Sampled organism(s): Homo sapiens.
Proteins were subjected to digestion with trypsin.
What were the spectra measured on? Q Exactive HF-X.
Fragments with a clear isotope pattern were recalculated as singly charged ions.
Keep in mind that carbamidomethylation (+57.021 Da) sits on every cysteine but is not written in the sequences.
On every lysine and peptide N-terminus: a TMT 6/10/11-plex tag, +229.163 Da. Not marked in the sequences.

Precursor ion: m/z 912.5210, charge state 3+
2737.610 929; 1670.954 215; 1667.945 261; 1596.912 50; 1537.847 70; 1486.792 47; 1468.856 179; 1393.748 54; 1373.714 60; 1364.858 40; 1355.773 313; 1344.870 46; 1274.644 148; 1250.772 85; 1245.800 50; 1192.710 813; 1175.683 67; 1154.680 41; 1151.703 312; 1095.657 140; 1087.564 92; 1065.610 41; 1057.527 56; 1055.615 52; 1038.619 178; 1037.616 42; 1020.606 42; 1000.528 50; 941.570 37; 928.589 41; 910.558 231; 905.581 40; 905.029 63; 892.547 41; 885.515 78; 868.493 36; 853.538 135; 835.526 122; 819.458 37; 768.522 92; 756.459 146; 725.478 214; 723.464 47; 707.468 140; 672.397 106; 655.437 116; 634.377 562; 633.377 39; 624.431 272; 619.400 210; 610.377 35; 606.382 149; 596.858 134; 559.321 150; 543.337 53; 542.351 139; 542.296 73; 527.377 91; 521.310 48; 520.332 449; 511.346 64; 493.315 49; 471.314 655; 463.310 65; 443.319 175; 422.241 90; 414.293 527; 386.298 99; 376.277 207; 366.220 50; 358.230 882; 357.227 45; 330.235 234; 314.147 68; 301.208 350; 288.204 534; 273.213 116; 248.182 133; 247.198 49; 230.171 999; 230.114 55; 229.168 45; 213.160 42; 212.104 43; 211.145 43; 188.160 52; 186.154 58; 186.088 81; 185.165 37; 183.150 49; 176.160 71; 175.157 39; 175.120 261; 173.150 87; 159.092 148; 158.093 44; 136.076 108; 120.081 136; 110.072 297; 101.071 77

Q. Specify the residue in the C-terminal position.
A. Lysine (K).

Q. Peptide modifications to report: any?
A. No, nothing to report.

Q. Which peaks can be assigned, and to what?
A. 376.277 is y1 +K | 463.310 is y2 +S | 520.332 is y3 +G | 619.400 is y4 +V | 756.459 is y5 +H | 1000.528 is y7 +DE | 1087.564 is y8 +S | 301.208 is b1 +A | 414.293 is b2 +L | 511.346 is b3 +P | 624.431 is b4 +L | 725.478 is b5 +T | 853.538 is b6 +Q | 910.558 is b7 +G | 1038.619 is b8 +Q | 1151.703 is b9 +L | 1250.772 is b10 +V | 707.468 is b5-18 | 835.526 is b6-18 | 892.547 is b7-18 | 1020.606 is b8-18 | 273.213 is a1 | 386.298 is a2 | 314.147 is internal-QGQ | 101.071 is imm. Q | 110.072 is imm. H | 159.092 is imm. W | 230.171 is tag ion

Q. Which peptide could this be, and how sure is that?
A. ALPLTQGQLVLVWSDEHVGSK
Probability: 0.99
Close rivals: -